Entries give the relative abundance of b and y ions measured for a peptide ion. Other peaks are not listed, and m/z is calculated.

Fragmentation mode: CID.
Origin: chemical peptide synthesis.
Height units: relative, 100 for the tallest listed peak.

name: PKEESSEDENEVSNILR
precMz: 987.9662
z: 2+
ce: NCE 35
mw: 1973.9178
peaks:
  288.203: 3  # y2
  355.198: 13  # b3
  401.287: 7  # y3
  451.691: 1  # b8(2+)
  484.240: 17  # b4
  515.330: 14  # y4
  516.212: 7  # b9(2+)
  537.283: 2  # y9(2+)
  571.272: 12  # b5
  573.233: 2  # b10(2+)
  594.796: 2  # y10(2+)
  602.362: 68  # y5
  637.755: 1  # b11(2+)
  658.304: 11  # b6
  659.318: 7  # y11(2+)
  687.289: 4  # b12(2+)
  701.430: 49  # y6
  702.834: 3  # y12(2+)
  746.350: 3  # y13(2+)
  787.347: 30  # b7
  787.826: 19  # b14(2+)
  810.871: 3  # y14(2+)
  830.473: 27  # y7
  844.368: 1  # b15(2+)
  875.392: 6  # y15(2+)
  900.910: 5  # b16(2+)
  902.374: 69  # b8
  939.440: 47  # y16(2+)
  944.516: 66  # y8
  1031.416: 23  # b9
  1073.559: 100  # y9
  1145.459: 12  # b10
  1188.585: 66  # y10
  1274.502: 23  # b11
  1317.628: 30  # y11
  1373.570: 48  # b12
  1404.660: 45  # y12
  1460.602: 9  # b13
  1491.692: 57  # y13
  1574.645: 6  # b14
  1620.735: 28  # y14
  1687.729: 11  # b15
  1749.777: 34  # y15
  1800.813: 16  # b16

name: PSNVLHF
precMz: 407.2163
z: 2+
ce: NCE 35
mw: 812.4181
peaks:
  166.086: 26  # y1
  185.092: 14  # b2
  299.135: 7  # b3
  303.145: 28  # y2
  315.174: 1  # y5(2+)
  324.677: 100  # b6(2+)
  358.690: 2  # y6(2+)
  398.203: 51  # b4
  416.229: 10  # y3
  511.287: 23  # b5
  515.298: 8  # y4
  629.341: 40  # y5
  648.346: 18  # b6
  716.373: 38  # y6

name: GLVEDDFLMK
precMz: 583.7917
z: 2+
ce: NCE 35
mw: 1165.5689
peaks:
  171.113: 4  # b2
  270.181: 17  # b3
  278.153: 10  # y2
  327.170: 2  # y5(2+)
  391.237: 7  # y3
  399.224: 10  # b4
  449.205: 2  # y7(2+)
  498.739: 100  # y8(2+)
  514.251: 7  # b5
  538.306: 18  # y4
  555.281: 42  # y9(2+)
  629.278: 2  # b6
  653.333: 10  # y5
  768.360: 39  # y6
  776.346: 4  # b7
  889.430: 11  # b8
  897.402: 89  # y7
  996.471: 40  # y8
  1020.471: 18  # b9

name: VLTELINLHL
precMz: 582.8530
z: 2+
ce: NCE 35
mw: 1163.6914
peaks:
  213.160: 26  # b2
  269.161: 13  # y2
  314.207: 10  # b3
  382.245: 10  # y3
  426.253: 4  # y7(2+)
  443.250: 12  # b4
  476.777: 50  # y8(2+)
  496.288: 72  # y4
  517.306: 73  # b9(2+)
  533.319: 14  # y9(2+)
  556.334: 45  # b5
  609.372: 64  # y5
  669.418: 38  # b6
  722.456: 34  # y6
  783.461: 5  # b7
  851.499: 19  # y7
  896.545: 10  # b8
  952.546: 100  # y8
  1033.604: 6  # b9
  1065.630: 3  # y9

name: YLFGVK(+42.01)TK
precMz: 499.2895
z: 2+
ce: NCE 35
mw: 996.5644
peaks:
  248.160: 2  # y2
  277.155: 34  # b2
  361.216: 9  # y6(2+)
  418.266: 11  # y3
  424.223: 8  # b3
  426.237: 1  # b7(2+)
  481.245: 4  # b4
  517.334: 4  # y4
  574.356: 23  # y5
  580.313: 6  # b5
  721.424: 100  # y6
  750.419: 2  # b6
  834.508: 3  # y7
  851.466: 1  # b7

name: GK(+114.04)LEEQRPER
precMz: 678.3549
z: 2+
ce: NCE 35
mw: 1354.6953
peaks:
  300.167: 11  # b2
  304.162: 1  # y2
  343.191: 5  # y5(2+)
  400.201: 4  # b6(2+)
  401.214: 100  # y3
  407.712: 9  # y6(2+)
  413.251: 17  # b3
  472.233: 11  # y7(2+)
  478.251: 2  # b7(2+)
  526.778: 2  # b8(2+)
  528.775: 23  # y8(2+)
  542.293: 23  # b4
  557.315: 7  # y4
  591.299: 18  # b9(2+)
  649.844: 29  # y9(2+)
  671.336: 17  # b5
  685.374: 14  # y5
  799.394: 9  # b6
  814.417: 31  # y6
  943.459: 4  # y7
  955.496: 70  # b7
  1056.543: 4  # y8
  1181.591: 76  # b9

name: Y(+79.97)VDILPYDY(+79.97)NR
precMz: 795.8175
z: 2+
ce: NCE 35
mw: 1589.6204
peaks:
  343.105: 11  # b2
  405.645: 1  # y5(2+)
  454.171: 4  # y6(2+)
  458.132: 12  # b3
  510.713: 1  # y7(2+)
  532.192: 2  # y3
  567.255: 2  # y8(2+)
  571.216: 28  # b4
  624.768: 2  # y9(2+)
  674.303: 5  # y10(2+)
  684.300: 52  # b5
  781.353: 18  # b6
  810.282: 2  # y5
  907.335: 100  # y6
  1020.419: 42  # y7
  1133.503: 1  # y8
  1248.530: 3  # y9
  1347.598: 1  # y10
  1416.516: 4  # b10

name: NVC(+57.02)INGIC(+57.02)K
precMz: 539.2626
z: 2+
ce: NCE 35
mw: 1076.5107
peaks:
  214.119: 18  # b2
  307.143: 9  # y2
  374.149: 12  # b3
  432.707: 11  # y7(2+)
  477.249: 7  # y4
  482.241: 8  # y8(2+)
  487.233: 13  # b4
  591.292: 19  # y5
  601.276: 4  # b5
  658.298: 2  # b6
  704.376: 18  # y6
  771.382: 3  # b7
  864.407: 100  # y7
  931.412: 3  # b8

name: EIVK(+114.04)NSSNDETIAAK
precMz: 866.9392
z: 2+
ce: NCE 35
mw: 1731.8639
peaks:
  243.134: 1  # b2
  289.187: 21  # y3
  342.202: 12  # b3
  402.271: 10  # y4
  474.735: 1  # y9(2+)
  503.319: 12  # y5
  518.251: 1  # y10(2+)
  575.273: 1  # y11(2+)
  584.340: 12  # b4
  632.361: 16  # y6
  696.342: 100  # y12(2+)
  698.383: 7  # b5
  722.849: 2  # b12(2+)
  745.876: 82  # y13(2+)
  747.388: 19  # y7
  758.368: 2  # b13(2+)
  785.415: 12  # b6
  793.886: 4  # b14(2+)
  802.418: 12  # y14(2+)
  861.431: 1  # y8
  948.463: 28  # y9
  986.490: 4  # b8
  1035.495: 52  # y10
  1101.517: 4  # b9
  1149.538: 85  # y11
  1230.560: 3  # b10
  1331.607: 4  # b11
  1391.676: 12  # y12
  1444.691: 13  # b12
  1490.745: 1  # y13
  1515.729: 6  # b13
  1586.766: 4  # b14

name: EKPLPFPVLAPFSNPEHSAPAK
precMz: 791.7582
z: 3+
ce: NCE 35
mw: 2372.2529
peaks:
  315.203: 2  # y3
  418.717: 2  # y8(2+)
  468.282: 3  # b4
  473.272: 1  # y5
  610.331: 2  # y6
  641.315: 11  # y12(2+)
  676.833: 4  # y13(2+)
  733.375: 2  # y14(2+)
  769.424: 1  # b14(2+)
  831.436: 15  # y16(2+)
  836.426: 7  # y8
  904.970: 3  # y17(2+)
  950.469: 3  # y9
  953.497: 56  # y18(2+)
  994.517: 1  # b18(2+)
  1010.039: 3  # y19(2+)
  1021.608: 4  # b9
  1030.036: 3  # b19(2+)
  1037.501: 2  # y10
  1058.565: 100  # y20(2+)
  1092.645: 2  # b10
  1114.081: 3  # b21(2+)
  1281.622: 7  # y12
  1352.659: 2  # y13

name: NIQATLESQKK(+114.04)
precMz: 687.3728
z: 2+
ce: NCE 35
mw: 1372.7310
peaks:
  228.134: 10  # b2
  261.156: 37  # y1
  356.193: 29  # b3
  367.196: 2  # y5(2+)
  389.251: 26  # y2
  423.738: 14  # y6(2+)
  427.230: 100  # b4
  474.261: 3  # y7(2+)
  517.309: 16  # y3
  528.278: 20  # b5
  557.299: 7  # b10(2+)
  573.809: 80  # y9(2+)
  604.341: 95  # y4
  630.351: 96  # y10(2+)
  641.362: 28  # b6
  733.384: 90  # y5
  770.404: 16  # b7
  846.468: 60  # y6
  857.436: 10  # b8
  947.516: 68  # y7
  985.495: 10  # b9
  1018.553: 71  # y8
  1113.590: 13  # b10
  1146.611: 39  # y9

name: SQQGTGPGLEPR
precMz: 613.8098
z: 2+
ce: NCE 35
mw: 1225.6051
peaks:
  175.119: 2  # y1
  216.098: 23  # b2
  272.172: 92  # y2
  334.690: 2  # y6(2+)
  344.156: 16  # b3
  363.201: 1  # y7(2+)
  401.214: 82  # y3
  442.235: 1  # y9(2+)
  502.226: 22  # b5
  506.265: 90  # y10(2+)
  514.298: 7  # y4
  559.247: 14  # b6
  570.294: 7  # y11(2+)
  571.320: 5  # y5
  668.373: 71  # y6
  713.321: 2  # b8
  725.394: 100  # y7
  826.442: 62  # y8
  883.463: 91  # y9
  955.448: 49  # b10
  1011.522: 72  # y10
  1052.501: 2  # b11

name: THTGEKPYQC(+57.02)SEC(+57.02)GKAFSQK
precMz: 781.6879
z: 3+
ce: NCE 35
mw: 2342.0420
peaks:
  239.114: 14  # b2
  275.171: 2  # y2
  327.664: 1  # b6(2+)
  340.162: 3  # b3
  362.203: 5  # y3
  383.216: 2  # y7(2+)
  457.722: 2  # b8(2+)
  463.232: 3  # y8(2+)
  509.272: 3  # y4
  526.226: 5  # b5
  527.753: 2  # y9(2+)
  571.269: 5  # y10(2+)
  580.309: 12  # y5
  601.767: 3  # b10(2+)
  645.283: 4  # b11(2+)
  651.284: 2  # y11(2+)
  654.321: 7  # b6
  708.404: 8  # y6
  709.804: 7  # b12(2+)
  715.314: 7  # y12(2+)
  751.373: 14  # b7
  765.425: 17  # y7
  818.330: 3  # b14(2+)
  845.372: 27  # y14(2+)
  882.377: 4  # b15(2+)
  909.419: 17  # y15(2+)
  917.896: 3  # b16(2+)
  925.456: 8  # y8
  973.940: 7  # y16(2+)
  991.430: 8  # b17(2+)
  1002.451: 62  # y17(2+)
  1034.946: 14  # b18(2+)
  1052.975: 100  # y18(2+)
  1054.499: 9  # y9
  1098.975: 7  # b19(2+)
  1141.531: 3  # y10
  1202.526: 2  # b10
  1301.561: 5  # y11
  1418.600: 2  # b12
  1578.631: 1  # b13
  1689.736: 3  # y14

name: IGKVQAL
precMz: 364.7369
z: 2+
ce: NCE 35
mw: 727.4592
peaks:
  132.102: 23  # y1
  171.113: 11  # b2
  299.208: 64  # b3
  308.195: 15  # y6(2+)
  398.276: 2  # b4
  430.266: 100  # y4
  558.361: 22  # y5
  597.372: 45  # b6
  615.382: 13  # y6